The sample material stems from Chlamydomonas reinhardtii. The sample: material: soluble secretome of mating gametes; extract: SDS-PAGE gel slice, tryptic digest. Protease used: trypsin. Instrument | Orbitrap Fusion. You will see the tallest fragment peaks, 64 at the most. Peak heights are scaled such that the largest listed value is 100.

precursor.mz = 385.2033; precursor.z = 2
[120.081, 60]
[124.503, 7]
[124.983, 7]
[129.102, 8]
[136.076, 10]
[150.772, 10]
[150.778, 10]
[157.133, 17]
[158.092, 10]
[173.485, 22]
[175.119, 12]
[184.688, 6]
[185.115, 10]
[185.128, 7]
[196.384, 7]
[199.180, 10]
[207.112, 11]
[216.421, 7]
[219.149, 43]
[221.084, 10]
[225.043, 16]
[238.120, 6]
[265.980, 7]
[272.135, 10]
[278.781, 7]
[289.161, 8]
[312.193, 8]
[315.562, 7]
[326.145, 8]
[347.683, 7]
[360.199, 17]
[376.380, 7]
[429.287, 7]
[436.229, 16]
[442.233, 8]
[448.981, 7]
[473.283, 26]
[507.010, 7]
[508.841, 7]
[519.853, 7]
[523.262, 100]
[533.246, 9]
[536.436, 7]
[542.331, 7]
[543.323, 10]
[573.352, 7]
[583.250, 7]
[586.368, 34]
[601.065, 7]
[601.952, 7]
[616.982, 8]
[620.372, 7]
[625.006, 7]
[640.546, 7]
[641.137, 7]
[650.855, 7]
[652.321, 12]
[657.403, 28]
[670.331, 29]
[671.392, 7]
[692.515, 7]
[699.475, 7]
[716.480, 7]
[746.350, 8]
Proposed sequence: VFSFGGR (0.99)
Formula: C36H52N10O9 | Calculated mass: 768.3919 Da | Precursor error: +0.2 ppm | Bond coverage: 5 of 6 | Order not fixed by the main ion series: none
Ion assignments: y1 175.119, y3 289.161, y4 436.229, y5 523.262, y6 670.331, y1-NH3 158.092, y3-NH3 272.135, y6-H2O 652.321, a2 219.149, imm. F 120.081